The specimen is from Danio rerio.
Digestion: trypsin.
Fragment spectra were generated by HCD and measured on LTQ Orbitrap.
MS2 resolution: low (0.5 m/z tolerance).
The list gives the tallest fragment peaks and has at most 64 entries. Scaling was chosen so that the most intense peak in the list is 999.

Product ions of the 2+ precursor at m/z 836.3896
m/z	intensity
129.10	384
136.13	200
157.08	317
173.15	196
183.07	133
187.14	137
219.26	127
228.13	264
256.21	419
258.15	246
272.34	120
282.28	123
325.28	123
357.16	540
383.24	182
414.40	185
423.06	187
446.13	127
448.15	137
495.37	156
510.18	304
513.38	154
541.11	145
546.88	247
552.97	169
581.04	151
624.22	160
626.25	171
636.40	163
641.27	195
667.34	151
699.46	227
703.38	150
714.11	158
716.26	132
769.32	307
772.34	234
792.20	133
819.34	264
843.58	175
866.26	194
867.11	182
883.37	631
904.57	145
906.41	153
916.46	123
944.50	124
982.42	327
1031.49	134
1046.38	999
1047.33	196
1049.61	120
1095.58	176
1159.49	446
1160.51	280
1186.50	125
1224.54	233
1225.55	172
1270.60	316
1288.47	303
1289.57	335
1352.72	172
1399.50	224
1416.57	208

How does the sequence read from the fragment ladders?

For the precursor at m/z 836.3896 in charge state 2+, the neutral mass is 1670.765 Da.

y fragments, read from the C-terminus, starting with one water and one proton (19.018):
y? 423.06: +404.04 = an unread stretch
y? 510.18: +87.12 = S
y? 641.27: +131.09 = M
y? 769.32: +128.05 = K/Q
y? 883.37: +114.05 = N
y? 1046.38: +163.01 = Y
y? 1159.49: +113.11 = L/I
y? 1288.47: +128.98 = E
y? 1416.57: +128.10 = K/Q
End of the y ladder to MH+: 255.20 = a gap that could be R + V

b series read N-terminus first; origin at a proton (1.007):
b? 157.08: +156.07 = a gap that could be R, or G + V
b? 256.21: +99.13 = V
b? 513.38: +257.17 = a gap that could be A + W, or C(+57.02) + P, or E + K/Q, or R + T
b? 626.25: +112.87 = L/I
b? 1031.49: +405.24 = an unread stretch

What the steps support is {156.07}V(K/Q)ELYN(K/Q)MS{404.04}; they leave the rest open. I and L are not distinguished.

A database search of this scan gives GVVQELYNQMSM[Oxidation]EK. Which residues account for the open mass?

156.07 = GV (calculated 156.090)
404.04 = M[Oxidation]EK (calculated 404.173)
The whole peptide comes to 1670.764 Da, against 1670.765 measured.

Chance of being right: 98%
Labelled peaks: 1046.38 = y8, 883.37 = y7, 1159.49 = y9, 256.21 = b3, 129.10 = a2, 157.08 = b2, 769.32 = y6, 510.18 = y4, 1288.47 = y10, 1160.51 = y9 iso1, 228.13 = a3, 258.15 = y2-H2O, 772.34 = b7-NH3, 1416.57 = y11, 136.13 = Imm-Y, 1047.33 = y8 iso1, 641.27 = y5, 423.06 = y3, 626.25 = b6, 624.22 = y5-NH3, 513.38 = b5, 1031.49 = b9